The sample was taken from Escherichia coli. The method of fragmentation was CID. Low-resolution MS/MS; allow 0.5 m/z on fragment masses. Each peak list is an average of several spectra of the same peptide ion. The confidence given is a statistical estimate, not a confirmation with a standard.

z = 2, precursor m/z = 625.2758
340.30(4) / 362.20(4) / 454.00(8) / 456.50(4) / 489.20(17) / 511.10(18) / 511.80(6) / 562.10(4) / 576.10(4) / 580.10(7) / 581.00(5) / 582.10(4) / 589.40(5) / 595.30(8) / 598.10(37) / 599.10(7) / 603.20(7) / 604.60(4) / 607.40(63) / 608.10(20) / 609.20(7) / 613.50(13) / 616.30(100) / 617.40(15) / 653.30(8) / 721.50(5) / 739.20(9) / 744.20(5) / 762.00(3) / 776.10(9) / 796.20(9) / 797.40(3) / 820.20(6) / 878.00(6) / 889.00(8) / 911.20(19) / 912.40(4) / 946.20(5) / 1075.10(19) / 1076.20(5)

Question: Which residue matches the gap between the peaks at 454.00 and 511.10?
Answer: The spacing of 57.10 matches glycine (G), whose residue mass is 57.02.

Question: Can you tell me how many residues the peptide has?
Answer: 11 amino acid residues.

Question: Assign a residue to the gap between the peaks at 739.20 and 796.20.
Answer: That is a gap of 57.00, so it matches glycine (G) (residue mass 57.02).

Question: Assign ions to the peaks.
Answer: {"y4": 489.20, "y6 +SY": 739.20, "y7 +G": 796.20, "y8 +D": 911.20, "b4": 454.00, "b5 +G": 511.10, "b6 +S": 598.10, "b9 +YQG": 946.20, "b6-H2O": 580.10, "b7-NH3": 744.20, "precursor-H2O++": 616.30, "b6 isotope": 599.10}

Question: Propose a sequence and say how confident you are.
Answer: Q[Gln->pyro-Glu]VQDGSYQGER
Estimated confidence: 0.99
Alternatives: -

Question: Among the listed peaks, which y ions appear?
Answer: y4, y6, y7 and y8.

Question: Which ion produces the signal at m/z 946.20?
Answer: The ion observed at m/z 946.20 is b9. It represents the first 9 residues (QVQDGSYQG), charge 1+.